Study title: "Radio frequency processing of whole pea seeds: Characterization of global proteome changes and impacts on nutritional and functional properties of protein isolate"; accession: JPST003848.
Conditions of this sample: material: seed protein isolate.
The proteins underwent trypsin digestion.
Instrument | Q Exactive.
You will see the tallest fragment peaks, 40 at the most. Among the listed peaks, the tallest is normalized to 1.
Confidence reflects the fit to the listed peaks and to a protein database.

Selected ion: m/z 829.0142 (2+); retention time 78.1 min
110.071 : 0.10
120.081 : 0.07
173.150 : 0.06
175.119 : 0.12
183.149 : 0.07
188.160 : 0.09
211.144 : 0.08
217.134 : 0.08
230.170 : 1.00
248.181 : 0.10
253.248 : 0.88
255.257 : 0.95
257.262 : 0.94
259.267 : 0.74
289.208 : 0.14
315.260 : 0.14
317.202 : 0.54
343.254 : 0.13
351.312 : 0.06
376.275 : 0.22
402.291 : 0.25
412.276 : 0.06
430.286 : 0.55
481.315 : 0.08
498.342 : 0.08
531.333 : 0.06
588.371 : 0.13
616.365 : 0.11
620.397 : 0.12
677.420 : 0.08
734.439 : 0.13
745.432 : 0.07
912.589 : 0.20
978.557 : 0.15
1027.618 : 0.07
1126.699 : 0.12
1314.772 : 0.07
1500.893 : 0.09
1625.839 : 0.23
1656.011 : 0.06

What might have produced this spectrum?
[TMT6plex]-ISTVN[Deamidated]SLTLPILR
How sure: 99%

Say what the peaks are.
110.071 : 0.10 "?"
120.081 : 0.07 "?"
173.150 : 0.06 "?"
175.119 : 0.12 "y1"
183.149 : 0.07 "?"
188.160 : 0.09 "?"
211.144 : 0.08 "?"
217.134 : 0.08 "?"
230.170 : 1.00 "cleaved tag"
248.181 : 0.10 "?"
253.248 : 0.88 "?"
255.257 : 0.95 "?"
257.262 : 0.94 "?"
259.267 : 0.74 "?"
289.208 : 0.14 "?"
315.260 : 0.14 "a1"
317.202 : 0.54 "?"
343.254 : 0.13 "b1"
351.312 : 0.06 "?"
376.275 : 0.22 "?"
402.291 : 0.25 "a2"
412.276 : 0.06 "b2-H2O"
430.286 : 0.55 "b2"
481.315 : 0.08 "y4-NH3"
498.342 : 0.08 "y4"
531.333 : 0.06 "b3"
588.371 : 0.13 "?"
616.365 : 0.11 "?"
620.397 : 0.12 "?"
677.420 : 0.08 "?"
734.439 : 0.13 "?"
745.432 : 0.07 "b5"
912.589 : 0.20 "y8"
978.557 : 0.15 "?"
1027.618 : 0.07 "y9"
1126.699 : 0.12 "y10"
1314.772 : 0.07 "y12"
1500.893 : 0.09 "?"
1625.839 : 0.23 "?"
1656.011 : 0.06 "?"

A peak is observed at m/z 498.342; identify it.
The signal at m/z 498.342 corresponds to y4, namely the last 4 residues (PILR), charge 1+.

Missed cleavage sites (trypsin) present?
Zero missed sites.